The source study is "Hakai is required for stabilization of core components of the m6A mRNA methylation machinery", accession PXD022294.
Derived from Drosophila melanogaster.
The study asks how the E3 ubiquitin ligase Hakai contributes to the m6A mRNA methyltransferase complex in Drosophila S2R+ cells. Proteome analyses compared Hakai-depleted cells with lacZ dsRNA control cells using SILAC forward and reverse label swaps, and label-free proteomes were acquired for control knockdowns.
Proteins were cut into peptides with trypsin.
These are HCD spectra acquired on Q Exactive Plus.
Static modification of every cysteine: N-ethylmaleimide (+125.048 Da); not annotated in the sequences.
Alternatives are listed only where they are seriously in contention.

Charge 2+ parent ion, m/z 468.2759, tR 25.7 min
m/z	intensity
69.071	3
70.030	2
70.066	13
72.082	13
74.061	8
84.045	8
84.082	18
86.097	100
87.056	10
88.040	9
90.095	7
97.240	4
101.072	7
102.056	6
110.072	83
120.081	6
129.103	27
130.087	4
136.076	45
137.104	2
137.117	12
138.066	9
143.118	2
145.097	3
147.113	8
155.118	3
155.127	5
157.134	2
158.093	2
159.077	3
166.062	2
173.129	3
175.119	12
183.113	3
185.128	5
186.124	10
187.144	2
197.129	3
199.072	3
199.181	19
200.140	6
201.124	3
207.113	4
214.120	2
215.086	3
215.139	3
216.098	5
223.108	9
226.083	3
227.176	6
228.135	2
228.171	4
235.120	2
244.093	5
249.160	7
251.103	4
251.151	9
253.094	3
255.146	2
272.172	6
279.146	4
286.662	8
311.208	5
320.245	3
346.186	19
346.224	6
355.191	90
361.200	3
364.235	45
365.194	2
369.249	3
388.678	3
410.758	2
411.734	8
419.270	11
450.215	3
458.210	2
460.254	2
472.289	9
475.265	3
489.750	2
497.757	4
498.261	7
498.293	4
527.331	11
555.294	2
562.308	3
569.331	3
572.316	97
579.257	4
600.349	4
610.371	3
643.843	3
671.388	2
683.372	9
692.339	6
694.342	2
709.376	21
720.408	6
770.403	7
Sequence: ILHPNVSR (90%)
Modifications: none; Chemical formula: C41H70N14O11; Precursor error: +2.6 ppm; Intensity explained: 58%; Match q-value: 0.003; Precursor neutral mass: 934.537 Da
Explained peaks: 70.066 [immonium P], 72.082 [immonium V], 86.097 [immonium L/I], 87.056 [immonium N], 110.072 [immonium H], 158.093 [y1-NH3], 175.119 [y1], 186.124 [internal NV-CO], 199.181 [a2], 214.120 [internal NV], 227.176 [b2], 235.120 [internal HP], 251.151 [internal LH], 286.662 [y5²⁺], 346.186 [y6-H2O²⁺], 346.224 [b3-H2O], 355.191 [y6²⁺], 364.235 [b3], 411.734 [y7²⁺], 475.265 [y4], 555.294 [y5-NH3], 572.316 [y5], 709.376 [y6]